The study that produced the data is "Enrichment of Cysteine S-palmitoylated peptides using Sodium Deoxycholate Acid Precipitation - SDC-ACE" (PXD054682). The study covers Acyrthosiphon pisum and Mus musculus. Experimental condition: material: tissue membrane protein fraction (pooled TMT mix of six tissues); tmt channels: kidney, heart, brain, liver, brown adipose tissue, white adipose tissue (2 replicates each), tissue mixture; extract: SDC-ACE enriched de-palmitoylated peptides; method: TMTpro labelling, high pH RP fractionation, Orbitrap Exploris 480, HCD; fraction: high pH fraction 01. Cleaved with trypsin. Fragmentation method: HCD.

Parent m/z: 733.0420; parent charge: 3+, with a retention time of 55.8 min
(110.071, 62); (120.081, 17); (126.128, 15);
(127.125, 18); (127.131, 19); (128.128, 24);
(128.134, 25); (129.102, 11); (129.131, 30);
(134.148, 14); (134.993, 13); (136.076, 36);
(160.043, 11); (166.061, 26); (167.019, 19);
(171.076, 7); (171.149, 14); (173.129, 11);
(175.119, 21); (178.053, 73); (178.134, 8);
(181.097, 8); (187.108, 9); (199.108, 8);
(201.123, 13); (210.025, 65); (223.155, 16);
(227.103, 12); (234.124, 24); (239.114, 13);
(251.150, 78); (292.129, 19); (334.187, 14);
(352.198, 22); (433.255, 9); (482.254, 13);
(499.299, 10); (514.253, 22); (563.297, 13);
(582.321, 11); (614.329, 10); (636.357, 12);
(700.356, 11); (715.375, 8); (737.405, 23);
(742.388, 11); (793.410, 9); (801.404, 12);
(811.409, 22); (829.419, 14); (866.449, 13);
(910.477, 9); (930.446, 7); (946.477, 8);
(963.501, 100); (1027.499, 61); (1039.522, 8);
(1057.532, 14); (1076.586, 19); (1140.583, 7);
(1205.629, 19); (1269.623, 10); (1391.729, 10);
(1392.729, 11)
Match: LHTVYQSVELPETHQM(ox)LR
Confidence: high, 99%
Other candidates: none
Modified residues: oxidation on M16
Formula: C96H153N27O30S
Mass error: +2.0 ppm
Matched intensity: 56%
Bonds covered: 13 of 17
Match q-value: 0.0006
Protein: Short-chain specific acyl-CoA dehydrogenase, mitochondrial (Acads, Q07417)
Position in protein: 25-42
Neutral mass: 2196.104 Da
Assignments:
(110.071, 62) immonium H; (120.081, 17) unassigned; (126.128, 15) unassigned;
(127.125, 18) unassigned; (127.131, 19) unassigned; (128.128, 24) unassigned;
(128.134, 25) unassigned; (129.102, 11) unassigned; (129.131, 30) unassigned;
(134.148, 14) unassigned; (134.993, 13) unassigned; (136.076, 36) immonium Y;
(160.043, 11) unassigned; (166.061, 26) unassigned; (167.019, 19) unassigned;
(171.076, 7) unassigned; (171.149, 14) unassigned; (173.129, 11) unassigned;
(175.119, 21) y1; (178.053, 73) unassigned; (178.134, 8) unassigned;
(181.097, 8) unassigned; (187.108, 9) unassigned; (199.108, 8) unassigned;
(201.123, 13) unassigned; (210.025, 65) unassigned; (223.155, 16) a2;
(227.103, 12) unassigned; (234.124, 24) unassigned; (239.114, 13) unassigned;
(251.150, 78) b2; (292.129, 19) unassigned; (334.187, 14) b3-H2O;
(352.198, 22) b3; (433.255, 9) b4-H2O; (482.254, 13) y8-CH4SO(2+);
(499.299, 10) y4-CH4SO; (514.253, 22) y8(2+); (563.297, 13) y4;
(582.321, 11) unassigned; (614.329, 10) b5; (636.357, 12) y5-CH4SO;
(700.356, 11) y5; (715.375, 8) unassigned; (737.405, 23) y6-CH4SO;
(742.388, 11) b6; (793.410, 9) unassigned; (801.404, 12) y6;
(811.409, 22) b7-H2O; (829.419, 14) b7; (866.449, 13) y7-CH4SO;
(910.477, 9) b8-H2O; (930.446, 7) y7; (946.477, 8) unassigned;
(963.501, 100) y8-CH4SO; (1027.499, 61) y8; (1039.522, 8) b9-H2O;
(1057.532, 14) b9; (1076.586, 19) y9-CH4SO; (1140.583, 7) y9;
(1205.629, 19) y10-CH4SO; (1269.623, 10) y10; (1391.729, 10) y12-CH4SO;
(1392.729, 11) y12-CH4SO+i